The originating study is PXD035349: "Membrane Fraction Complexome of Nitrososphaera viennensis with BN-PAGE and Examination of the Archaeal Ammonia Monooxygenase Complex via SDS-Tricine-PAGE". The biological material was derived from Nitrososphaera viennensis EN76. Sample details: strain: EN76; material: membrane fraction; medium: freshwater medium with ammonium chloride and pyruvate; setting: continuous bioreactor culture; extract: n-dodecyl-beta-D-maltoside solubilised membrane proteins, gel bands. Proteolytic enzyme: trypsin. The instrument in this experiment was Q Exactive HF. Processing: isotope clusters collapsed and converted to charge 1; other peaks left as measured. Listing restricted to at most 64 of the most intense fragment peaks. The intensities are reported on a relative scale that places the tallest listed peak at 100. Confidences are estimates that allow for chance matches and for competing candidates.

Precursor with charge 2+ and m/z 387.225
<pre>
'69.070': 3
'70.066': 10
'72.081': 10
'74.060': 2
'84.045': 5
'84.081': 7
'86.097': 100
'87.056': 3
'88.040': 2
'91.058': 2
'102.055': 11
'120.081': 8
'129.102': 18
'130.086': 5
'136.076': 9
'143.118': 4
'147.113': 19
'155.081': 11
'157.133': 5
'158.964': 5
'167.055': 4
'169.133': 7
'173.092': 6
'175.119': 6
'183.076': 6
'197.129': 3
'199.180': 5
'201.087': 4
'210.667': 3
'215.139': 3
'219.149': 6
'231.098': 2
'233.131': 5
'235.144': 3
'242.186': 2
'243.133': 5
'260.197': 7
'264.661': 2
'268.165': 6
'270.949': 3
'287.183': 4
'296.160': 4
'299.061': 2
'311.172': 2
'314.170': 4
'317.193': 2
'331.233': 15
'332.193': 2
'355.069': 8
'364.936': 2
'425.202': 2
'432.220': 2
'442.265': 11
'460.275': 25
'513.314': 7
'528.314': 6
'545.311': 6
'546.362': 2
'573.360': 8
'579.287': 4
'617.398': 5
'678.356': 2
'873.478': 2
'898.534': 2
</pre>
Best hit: EAIEALK, probability 65% or EAIEAIK, probability 35%
Observed mass: 772.435 Da
Identified fragments, assuming the first: 84.045 = imm. E-H2O | 84.081 = imm. K-NH3 | 86.097 = imm. L/I | 102.055 = a(1) | 129.102 = y(1)-H2O | 130.086 = y(1)-NH3 | 147.113 = y(1) | 173.092 = a(2) | 183.076 = b(2)-H2O | 201.087 = b(2) | 215.139 = int IE-CO | 242.186 = y(2)-H2O | 243.133 = int IE | 260.197 = y(2) | 287.183 = y(5) 2+ | 296.160 = b(3)-H2O | 314.170 = b(3) | 331.233 = y(3) | 425.202 = b(4)-H2O | 442.265 = y(4)-H2O | 460.275 = y(4) | 573.360 = y(5)